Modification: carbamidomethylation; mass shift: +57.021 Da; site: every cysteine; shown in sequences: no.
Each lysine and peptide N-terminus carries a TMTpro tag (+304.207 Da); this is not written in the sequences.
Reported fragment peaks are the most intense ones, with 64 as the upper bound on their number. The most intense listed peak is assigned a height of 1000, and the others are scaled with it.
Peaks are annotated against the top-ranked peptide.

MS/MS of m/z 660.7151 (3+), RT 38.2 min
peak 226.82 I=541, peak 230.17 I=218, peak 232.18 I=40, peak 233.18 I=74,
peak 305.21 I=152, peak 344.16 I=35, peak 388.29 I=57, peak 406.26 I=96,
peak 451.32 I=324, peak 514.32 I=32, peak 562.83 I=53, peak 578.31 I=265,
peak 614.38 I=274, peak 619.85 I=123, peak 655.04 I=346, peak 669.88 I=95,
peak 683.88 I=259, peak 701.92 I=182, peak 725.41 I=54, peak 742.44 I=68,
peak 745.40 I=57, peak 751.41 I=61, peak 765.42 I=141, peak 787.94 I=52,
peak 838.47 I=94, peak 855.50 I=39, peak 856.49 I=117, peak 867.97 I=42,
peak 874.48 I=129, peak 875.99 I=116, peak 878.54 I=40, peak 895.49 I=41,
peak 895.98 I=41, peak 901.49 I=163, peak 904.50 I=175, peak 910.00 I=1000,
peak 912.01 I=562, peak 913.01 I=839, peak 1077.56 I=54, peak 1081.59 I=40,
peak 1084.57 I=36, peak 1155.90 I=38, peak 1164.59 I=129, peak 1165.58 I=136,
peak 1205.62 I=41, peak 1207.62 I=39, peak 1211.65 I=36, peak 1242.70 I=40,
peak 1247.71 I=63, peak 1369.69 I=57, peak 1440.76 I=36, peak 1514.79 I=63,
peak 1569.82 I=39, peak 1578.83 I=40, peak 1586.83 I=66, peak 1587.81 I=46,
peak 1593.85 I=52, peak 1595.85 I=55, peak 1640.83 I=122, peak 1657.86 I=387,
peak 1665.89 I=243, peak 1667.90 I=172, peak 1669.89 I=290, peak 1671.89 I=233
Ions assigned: 451.32 (y1 +K) | 614.38 (y2 +Y) | 742.44 (y3 +Q) | 856.49 (y4 +N) | 701.92 (y6++ +KN) | 787.94 (y8++ +GD) | 406.26 (b1 +T) | 578.31 (b3 +GD) | 562.83 (b5++ +KN) | 619.85 (b6++ +N) | 683.88 (b7++ +Q) | 765.42 (b8++ +Y) | 725.41 (y3-NH3) | 838.47 (y4-H2O) | 655.04 (p-NH3+++) | 305.21 (whole tag)
ID: TGDKNNQYK (prob. 99%)
Theoretical neutral mass: 1979.1258 Da; Precursor error: -1.2 ppm; Explained intensity: 27%; Backbone bonds with an ion: 6 of 8; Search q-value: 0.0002

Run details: Peptides were generated by digestion with trypsin. The spectra were recorded on Orbitrap Fusion Lumos.